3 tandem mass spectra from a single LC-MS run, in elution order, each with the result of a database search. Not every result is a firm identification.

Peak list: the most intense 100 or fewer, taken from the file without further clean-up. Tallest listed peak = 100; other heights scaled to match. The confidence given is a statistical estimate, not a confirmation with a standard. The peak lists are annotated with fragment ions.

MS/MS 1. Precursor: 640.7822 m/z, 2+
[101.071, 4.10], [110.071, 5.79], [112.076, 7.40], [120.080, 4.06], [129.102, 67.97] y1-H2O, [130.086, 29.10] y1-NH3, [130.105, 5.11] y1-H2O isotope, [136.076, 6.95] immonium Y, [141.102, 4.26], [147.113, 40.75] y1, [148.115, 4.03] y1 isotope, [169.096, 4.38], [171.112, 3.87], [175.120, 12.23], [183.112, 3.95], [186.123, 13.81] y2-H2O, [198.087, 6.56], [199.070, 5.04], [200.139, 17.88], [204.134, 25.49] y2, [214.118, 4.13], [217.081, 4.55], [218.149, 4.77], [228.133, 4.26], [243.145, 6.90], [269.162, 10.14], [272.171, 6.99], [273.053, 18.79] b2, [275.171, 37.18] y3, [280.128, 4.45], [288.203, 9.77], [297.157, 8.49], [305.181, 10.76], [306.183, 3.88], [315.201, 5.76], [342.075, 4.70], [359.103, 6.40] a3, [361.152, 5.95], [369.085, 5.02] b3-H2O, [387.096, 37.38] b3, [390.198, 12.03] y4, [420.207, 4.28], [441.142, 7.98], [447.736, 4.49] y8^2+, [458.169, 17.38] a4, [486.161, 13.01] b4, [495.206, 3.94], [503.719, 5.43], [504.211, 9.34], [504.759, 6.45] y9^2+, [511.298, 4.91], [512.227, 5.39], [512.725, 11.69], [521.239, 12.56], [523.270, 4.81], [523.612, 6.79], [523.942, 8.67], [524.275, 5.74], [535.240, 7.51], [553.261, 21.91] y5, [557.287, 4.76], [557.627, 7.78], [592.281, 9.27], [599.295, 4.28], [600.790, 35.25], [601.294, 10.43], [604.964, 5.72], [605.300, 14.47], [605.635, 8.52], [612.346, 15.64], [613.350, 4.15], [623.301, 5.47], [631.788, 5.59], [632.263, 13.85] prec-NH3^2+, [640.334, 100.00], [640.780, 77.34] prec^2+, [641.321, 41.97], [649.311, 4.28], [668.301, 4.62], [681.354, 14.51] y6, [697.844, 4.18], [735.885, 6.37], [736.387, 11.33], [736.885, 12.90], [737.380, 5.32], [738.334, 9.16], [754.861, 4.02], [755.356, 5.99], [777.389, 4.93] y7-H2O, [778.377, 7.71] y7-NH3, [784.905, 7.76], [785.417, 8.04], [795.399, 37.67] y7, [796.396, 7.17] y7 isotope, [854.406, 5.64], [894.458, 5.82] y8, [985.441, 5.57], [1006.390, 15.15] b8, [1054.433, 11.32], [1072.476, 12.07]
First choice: C[Pyro-carbamidomethyl]ENVNKYDAGK 0.75; else something unlisted 0.25
Precursor neutral mass: 1279.550 Da

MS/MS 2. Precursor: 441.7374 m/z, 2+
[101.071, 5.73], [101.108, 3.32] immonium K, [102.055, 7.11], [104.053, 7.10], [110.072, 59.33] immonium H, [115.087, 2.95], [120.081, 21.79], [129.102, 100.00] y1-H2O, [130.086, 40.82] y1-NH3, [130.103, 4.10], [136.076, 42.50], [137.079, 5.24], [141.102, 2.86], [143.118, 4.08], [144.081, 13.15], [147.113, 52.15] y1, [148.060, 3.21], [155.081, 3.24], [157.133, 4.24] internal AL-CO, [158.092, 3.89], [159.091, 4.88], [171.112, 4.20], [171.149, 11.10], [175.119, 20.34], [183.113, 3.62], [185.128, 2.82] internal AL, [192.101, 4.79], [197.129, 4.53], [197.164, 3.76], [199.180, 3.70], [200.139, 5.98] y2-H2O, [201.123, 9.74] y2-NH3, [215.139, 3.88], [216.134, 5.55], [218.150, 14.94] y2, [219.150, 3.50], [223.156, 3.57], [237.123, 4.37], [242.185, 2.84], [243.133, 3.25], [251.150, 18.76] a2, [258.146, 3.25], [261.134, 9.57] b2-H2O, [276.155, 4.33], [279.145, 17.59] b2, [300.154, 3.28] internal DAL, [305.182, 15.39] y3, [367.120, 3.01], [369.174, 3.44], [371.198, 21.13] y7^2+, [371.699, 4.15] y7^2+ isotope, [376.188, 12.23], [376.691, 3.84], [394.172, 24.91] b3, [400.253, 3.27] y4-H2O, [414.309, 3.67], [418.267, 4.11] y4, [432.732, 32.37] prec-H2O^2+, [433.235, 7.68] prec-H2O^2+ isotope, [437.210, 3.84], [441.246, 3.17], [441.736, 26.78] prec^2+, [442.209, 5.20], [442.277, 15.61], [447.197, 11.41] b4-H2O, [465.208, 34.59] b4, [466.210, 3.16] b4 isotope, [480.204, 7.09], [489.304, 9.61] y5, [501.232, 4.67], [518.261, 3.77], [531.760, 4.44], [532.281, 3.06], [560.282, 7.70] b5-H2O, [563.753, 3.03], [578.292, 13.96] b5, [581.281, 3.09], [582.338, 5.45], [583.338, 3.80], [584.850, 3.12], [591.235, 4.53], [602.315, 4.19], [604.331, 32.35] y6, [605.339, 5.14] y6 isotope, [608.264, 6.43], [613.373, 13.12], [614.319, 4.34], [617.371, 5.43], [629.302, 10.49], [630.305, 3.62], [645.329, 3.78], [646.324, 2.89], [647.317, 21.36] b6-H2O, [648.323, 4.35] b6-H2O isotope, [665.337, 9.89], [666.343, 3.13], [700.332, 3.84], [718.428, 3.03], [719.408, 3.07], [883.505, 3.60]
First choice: [Formyl]-LHDALSAK 0.90
Precursor neutral mass: 881.460 Da

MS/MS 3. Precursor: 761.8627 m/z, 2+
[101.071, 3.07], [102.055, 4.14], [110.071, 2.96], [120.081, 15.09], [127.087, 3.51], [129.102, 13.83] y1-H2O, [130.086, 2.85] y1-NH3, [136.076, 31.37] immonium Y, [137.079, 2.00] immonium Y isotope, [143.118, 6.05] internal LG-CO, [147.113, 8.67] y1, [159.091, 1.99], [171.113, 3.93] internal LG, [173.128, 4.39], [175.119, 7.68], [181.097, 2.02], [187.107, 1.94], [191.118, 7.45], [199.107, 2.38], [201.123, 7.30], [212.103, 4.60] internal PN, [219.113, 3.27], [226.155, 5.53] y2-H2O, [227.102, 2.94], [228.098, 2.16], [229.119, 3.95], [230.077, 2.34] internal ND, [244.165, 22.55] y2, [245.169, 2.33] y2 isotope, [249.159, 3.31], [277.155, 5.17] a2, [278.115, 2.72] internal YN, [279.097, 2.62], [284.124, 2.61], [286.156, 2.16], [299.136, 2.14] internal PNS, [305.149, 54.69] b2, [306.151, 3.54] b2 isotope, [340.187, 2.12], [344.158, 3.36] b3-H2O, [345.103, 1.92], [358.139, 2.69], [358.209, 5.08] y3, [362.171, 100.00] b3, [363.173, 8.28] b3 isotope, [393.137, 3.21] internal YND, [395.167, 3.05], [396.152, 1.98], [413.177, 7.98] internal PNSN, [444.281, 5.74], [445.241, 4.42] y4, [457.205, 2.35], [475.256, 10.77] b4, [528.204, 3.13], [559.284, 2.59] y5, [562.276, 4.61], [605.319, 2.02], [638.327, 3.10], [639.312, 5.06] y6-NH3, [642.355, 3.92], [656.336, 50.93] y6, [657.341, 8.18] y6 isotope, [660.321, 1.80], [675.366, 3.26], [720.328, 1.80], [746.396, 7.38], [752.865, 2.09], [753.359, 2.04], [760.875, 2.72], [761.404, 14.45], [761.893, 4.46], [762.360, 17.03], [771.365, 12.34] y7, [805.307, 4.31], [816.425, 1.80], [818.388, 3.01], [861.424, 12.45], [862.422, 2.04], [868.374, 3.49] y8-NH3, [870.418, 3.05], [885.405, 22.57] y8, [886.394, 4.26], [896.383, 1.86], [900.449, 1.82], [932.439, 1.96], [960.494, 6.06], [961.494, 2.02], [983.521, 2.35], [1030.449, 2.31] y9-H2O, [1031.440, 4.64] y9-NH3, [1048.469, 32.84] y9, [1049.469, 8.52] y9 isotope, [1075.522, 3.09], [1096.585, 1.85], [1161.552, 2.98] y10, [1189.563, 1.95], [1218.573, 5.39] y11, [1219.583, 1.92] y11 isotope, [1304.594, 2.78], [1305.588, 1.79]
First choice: [Formyl]-YLGLYNDPNSNPK 0.90
Precursor neutral mass: 1521.711 Da

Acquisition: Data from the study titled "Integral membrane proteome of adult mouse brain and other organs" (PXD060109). Sample origin: Mus musculus. Sample conditions: genotype: wild type; material: skeletal muscle; extract: integral membrane fraction (carbonate-extracted); time: adult. Digested with trypsin.